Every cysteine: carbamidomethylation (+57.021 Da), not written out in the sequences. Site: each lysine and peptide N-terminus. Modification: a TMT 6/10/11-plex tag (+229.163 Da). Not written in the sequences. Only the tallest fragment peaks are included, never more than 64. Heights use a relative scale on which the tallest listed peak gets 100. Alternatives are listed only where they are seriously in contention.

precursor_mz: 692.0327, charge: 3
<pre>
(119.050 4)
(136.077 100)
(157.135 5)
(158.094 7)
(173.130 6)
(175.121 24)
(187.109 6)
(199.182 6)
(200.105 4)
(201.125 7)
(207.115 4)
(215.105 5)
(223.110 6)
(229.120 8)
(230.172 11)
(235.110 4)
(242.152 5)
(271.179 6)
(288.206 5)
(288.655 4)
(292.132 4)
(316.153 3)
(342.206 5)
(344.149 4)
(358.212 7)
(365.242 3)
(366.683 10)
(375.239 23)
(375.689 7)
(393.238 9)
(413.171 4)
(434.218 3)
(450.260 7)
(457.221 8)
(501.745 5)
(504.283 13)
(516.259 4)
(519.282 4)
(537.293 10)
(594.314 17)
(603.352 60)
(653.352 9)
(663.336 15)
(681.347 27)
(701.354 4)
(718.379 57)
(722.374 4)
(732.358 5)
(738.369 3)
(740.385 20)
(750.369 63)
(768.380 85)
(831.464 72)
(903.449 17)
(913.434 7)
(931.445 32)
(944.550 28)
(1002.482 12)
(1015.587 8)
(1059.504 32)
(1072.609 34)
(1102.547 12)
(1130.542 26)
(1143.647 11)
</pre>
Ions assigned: 175.12: y1, 288.21: y2, 375.24: y3, 504.28: y4, 603.35: y5, 718.38: y6, 831.46: y7, 944.55: y8, 1015.59: y9, 1072.61: y10, 1143.65: y11, 393.24: b1, 450.26: b2, 537.29: b3, 594.31: b4, 681.35: b5, 768.38: b6, 931.45: b7, 1002.48: b8, 1059.50: b9, 1130.54: b10, 158.09: y1-NH3, 271.18: y2-NH3, 358.21: y3-NH3, 701.35: y6-NH3, 519.28: b3-H2O, 663.34: b5-H2O, 750.37: b6-H2O, 913.43: b7-H2O, 365.24: a1, 653.35: a5, 740.39: a6, 903.45: a7, 1102.55: a10, 173.13: int(SL-CO), 187.11: int(DV-CO), 200.11: int(AGA), 201.13: int(SL), 207.12: int(YA-CO), 215.11: int(DV), 229.12: int(ID), 235.11: int(YA), 242.15: int(GAI), 292.13: int(YAG), 316.15: int(VES), 342.21: int(IID), 344.15: int(DVE), 136.08: imm Y, 230.17: cleaved tag
Proposed sequence: YGSGSSYAGAIIDVESLR (prob. 99%)
Bond coverage: 17 of 17
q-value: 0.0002
Protein match: Nitrilase/cyanide hydratase and apolipoprotein N-acyltransferase (Dhaf_0304, B8G0V2)
Precursor neutral mass: 2073.076 Da
Order not fixed by the main ion series: none

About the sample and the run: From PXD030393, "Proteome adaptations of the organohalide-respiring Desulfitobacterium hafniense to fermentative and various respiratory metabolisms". The sample under study is from Desulfitobacterium hafniense DCB-2. Sample details: strain: DCB-2; material: cells; extract: OFF-Gel peptide fraction; fraction: 02. Proteins were proteolysed with trypsin. MS2 spectra: HCD, acquired on Orbitrap Fusion Lumos.